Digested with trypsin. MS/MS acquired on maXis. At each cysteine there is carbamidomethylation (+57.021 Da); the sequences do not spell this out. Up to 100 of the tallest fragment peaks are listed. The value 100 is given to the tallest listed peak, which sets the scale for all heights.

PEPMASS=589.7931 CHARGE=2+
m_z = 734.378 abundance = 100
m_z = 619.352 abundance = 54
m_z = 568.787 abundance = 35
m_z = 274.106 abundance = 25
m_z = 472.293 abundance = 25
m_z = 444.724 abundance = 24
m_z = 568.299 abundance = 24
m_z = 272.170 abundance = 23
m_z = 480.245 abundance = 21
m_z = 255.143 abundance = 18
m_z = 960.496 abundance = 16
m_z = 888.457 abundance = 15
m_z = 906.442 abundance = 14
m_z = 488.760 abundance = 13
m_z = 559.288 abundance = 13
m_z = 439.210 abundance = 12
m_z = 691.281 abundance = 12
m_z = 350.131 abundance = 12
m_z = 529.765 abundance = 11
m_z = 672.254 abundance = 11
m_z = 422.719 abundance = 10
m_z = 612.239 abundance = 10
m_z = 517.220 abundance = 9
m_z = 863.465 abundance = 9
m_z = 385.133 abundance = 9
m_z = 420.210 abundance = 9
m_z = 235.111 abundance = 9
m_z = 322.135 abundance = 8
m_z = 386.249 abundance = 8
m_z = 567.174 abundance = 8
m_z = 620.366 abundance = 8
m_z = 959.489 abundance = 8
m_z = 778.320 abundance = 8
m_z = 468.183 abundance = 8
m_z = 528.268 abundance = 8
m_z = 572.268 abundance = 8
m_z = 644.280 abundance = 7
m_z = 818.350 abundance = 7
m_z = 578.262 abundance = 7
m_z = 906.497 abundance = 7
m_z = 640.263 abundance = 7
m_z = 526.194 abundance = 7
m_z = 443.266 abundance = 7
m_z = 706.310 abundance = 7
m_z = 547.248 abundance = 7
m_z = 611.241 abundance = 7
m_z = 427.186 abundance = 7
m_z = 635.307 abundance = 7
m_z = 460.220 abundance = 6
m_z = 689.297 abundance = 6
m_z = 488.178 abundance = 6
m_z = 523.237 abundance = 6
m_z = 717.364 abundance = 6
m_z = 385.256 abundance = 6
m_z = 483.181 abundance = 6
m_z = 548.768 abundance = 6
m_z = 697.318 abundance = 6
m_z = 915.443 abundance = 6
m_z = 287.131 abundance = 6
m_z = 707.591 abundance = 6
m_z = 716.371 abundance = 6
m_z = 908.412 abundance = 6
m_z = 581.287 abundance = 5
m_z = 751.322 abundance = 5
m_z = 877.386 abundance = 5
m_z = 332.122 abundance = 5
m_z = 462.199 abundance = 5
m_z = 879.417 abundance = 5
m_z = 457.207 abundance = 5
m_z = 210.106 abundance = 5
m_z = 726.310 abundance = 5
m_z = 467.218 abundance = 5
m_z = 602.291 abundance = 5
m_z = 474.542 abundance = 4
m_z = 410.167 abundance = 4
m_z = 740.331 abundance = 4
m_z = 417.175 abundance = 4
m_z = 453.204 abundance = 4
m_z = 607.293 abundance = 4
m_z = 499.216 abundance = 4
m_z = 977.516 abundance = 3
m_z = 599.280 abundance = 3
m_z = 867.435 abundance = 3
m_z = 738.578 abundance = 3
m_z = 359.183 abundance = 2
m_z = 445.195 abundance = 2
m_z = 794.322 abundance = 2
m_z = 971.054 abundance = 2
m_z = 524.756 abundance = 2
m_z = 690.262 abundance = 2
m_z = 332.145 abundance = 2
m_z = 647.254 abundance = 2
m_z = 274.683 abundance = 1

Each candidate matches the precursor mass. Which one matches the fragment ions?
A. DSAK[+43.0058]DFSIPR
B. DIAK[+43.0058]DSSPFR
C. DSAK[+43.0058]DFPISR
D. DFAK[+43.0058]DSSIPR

Select A (DSAK[+43.0058]DFSIPR).

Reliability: high
Matched peaks:
734.38 y6
619.35 y5
274.11 b3
472.29 y4
444.72 y7-NH3++
272.17 y2
480.25 y8-NH3++
255.14 y2-NH3
888.46 y7-NH3
488.76 y8++
350.13 internal DFS
959.49 y8-NH3
427.19 b4-H2O
689.30 b6-H2O
717.36 y6-NH3
385.26 y3
287.13 internal K[+43.0058]D
716.37 y6-H2O
581.29 parent-NH3++
332.12 internal DFS-H2O
359.18 y6-NH3++
445.20 b4
794.32 b7
690.26 b6-NH3